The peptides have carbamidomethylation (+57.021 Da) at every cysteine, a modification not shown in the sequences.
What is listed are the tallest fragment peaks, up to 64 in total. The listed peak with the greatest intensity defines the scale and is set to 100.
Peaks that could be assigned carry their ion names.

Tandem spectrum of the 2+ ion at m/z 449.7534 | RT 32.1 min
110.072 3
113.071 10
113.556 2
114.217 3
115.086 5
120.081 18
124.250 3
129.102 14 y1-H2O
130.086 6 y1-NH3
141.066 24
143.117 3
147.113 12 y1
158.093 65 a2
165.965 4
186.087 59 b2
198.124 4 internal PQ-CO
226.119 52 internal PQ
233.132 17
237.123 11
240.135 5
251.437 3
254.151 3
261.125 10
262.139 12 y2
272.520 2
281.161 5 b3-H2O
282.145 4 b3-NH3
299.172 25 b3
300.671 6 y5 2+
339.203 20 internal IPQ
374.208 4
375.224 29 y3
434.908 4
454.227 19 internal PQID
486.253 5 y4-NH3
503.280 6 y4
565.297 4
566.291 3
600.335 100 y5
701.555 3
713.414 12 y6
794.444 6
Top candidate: NAIPQIDK (0.99)
Chemical formula: C39H67N11O13 | Calculated mass: 897.4920 Da | Precursor mass error: +0.3 ppm | Protein's organism: Bacillus amyloliquefaciens | Measured neutral mass: 897.492 Da

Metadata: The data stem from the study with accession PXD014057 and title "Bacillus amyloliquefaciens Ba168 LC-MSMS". Derived from Bacillus amyloliquefaciens. Recorded for this sample: strain: Ba168 (CGMCC 6462); material: culture supernatant proteins; medium: inorganic nitrogen medium (glucose, ammonium sulfate); time: 72 h; extract: ammonium sulfate precipitate, tryptic digest. Digestion protease: trypsin. Instrument = Q Exactive.